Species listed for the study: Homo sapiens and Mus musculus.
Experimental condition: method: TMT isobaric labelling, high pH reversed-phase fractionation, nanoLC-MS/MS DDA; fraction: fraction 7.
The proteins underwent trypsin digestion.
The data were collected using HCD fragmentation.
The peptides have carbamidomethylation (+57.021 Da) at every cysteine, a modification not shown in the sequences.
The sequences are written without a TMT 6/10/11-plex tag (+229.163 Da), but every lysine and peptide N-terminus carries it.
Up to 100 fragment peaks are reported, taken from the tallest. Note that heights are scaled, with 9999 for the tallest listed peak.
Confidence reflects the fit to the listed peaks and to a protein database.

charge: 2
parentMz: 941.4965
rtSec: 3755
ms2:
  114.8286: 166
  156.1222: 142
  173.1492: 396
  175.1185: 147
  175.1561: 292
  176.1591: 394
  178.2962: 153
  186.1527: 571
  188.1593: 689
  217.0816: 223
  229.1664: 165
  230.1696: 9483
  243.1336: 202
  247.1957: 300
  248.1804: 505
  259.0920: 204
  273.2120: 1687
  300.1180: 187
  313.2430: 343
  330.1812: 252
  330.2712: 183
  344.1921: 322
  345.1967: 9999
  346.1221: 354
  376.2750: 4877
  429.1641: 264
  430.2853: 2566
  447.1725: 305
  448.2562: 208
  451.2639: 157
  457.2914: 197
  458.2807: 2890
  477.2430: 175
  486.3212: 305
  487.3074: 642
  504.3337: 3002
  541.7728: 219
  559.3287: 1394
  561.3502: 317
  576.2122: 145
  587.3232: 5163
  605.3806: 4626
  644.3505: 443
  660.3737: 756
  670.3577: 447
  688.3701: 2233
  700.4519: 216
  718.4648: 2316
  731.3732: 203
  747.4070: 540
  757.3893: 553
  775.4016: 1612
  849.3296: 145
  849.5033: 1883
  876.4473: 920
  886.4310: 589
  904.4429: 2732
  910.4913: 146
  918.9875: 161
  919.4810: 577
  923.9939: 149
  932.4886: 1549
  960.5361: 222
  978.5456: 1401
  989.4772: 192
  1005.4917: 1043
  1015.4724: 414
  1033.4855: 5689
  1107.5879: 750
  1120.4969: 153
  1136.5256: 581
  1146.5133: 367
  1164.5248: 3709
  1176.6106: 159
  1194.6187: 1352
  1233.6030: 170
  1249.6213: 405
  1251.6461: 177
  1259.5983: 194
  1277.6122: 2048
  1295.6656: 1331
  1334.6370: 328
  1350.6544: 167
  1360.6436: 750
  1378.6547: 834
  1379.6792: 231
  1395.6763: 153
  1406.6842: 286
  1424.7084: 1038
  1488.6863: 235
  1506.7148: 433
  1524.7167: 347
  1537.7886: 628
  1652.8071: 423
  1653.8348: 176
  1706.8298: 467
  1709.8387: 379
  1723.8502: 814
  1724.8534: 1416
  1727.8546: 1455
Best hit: DIETSEEMLTQK 0.99
Mods: only the fixed ones
Chemical formula: C74[13C]8H138N16[15N]2O29S
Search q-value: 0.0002
Organism: Mus musculus
Order not fixed by the main ion series: none
Peak labels:
y1 376.2750
y2 504.3337
y3 605.3806
y4 718.4648
y5 849.5033
y6 978.5456
y7 1107.5879
y8 1194.6187
y9 1295.6656
y10 1424.7084
y11 1537.7886
b1 345.1967
b2 458.2807
b3 587.3232
b4 688.3701
b5 775.4016
b6 904.4429
b7 1033.4855
b8 1164.5248
b9 1277.6122
b10 1378.6547
b11 1506.7148
y2-H2O 486.3212
y2-NH3 487.3074
y4-H2O 700.4519
y6-H2O 960.5361
y8-H2O 1176.6106
b4-H2O 670.3577
b5-H2O 757.3893
b6-H2O 886.4310
b7-H2O 1015.4724
b8-H2O 1146.5133
b9-H2O 1259.5983
b10-H2O 1360.6436
a2 430.2853
a3 559.3287
a4 660.3737
a5 747.4070
a6 876.4473
a7 1005.4917
a8 1136.5256
a9 1249.6213
a10 1350.6544
prec-H2O 2+ 932.4886
int(SE) 217.0816
int(IE) 243.1336
int(EE) 259.0920
int(SEE) 346.1221
int(ETSE) 447.1725
tag ion 230.1696